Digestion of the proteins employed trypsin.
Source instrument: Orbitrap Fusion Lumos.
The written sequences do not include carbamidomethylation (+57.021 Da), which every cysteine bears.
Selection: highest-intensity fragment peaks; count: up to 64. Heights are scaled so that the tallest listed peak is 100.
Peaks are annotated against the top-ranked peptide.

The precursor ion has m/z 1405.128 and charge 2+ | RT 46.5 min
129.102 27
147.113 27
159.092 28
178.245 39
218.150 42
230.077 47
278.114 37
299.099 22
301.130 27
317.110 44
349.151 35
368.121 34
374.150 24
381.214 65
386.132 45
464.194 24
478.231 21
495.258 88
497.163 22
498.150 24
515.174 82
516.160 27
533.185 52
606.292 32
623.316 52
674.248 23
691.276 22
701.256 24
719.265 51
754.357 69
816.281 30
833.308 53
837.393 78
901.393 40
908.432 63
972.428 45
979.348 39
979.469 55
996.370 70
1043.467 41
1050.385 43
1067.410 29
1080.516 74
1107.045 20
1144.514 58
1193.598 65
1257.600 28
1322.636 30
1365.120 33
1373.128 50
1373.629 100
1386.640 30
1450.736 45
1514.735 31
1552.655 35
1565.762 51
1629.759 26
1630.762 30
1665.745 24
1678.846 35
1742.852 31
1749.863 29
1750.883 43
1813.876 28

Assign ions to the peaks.
129.102 y1-18, 147.113 y1, 159.092 imm. W, 218.150 y2, 230.077 b2, 278.114 int NY, 299.099 b3-18, 301.130 int WN, 317.110 b3, 349.151 int NYA, 374.150 int MQN, 381.214 y3, 386.132 b4-18, 464.194 int WNY, 478.231 y4-17, 495.258 y4, 515.174 b5-18, 516.160 b5-17, 533.185 b5, 606.292 y5-17, 623.316 y5, 701.256 b6-18, 719.265 b6, 754.357 y6, 816.281 b7-17, 833.308 b7, 837.393 y7-64, 901.393 y7, 908.432 y8-64, 972.428 y8, 979.348 b8-17, 979.469 y9-64, 996.370 b8, 1043.467 y9, 1050.385 b9-17, 1067.410 b9, 1080.516 y10-64, 1144.514 y10, 1193.598 y11-64, 1257.600 y11, 1322.636 y12-64, 1373.128 parent-64^2, 1373.629 parent-64^2+i, 1386.640 y12, 1450.736 y13-64, 1514.735 y13, 1552.655 b13, 1565.762 y14-64, 1629.759 y14, 1630.762 y14+i, 1665.745 b14, 1678.846 y15-64, 1742.852 y15, 1813.876 y16

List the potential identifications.
DNSSEWNYALDKELTAAM(ox)MQNYAK
Confidence in the match: 0.95

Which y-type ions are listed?
y1, y2, y3, y4, y5, y6, y7, y8, y9, y10, y11, y12, y13, y14, y15 and y16.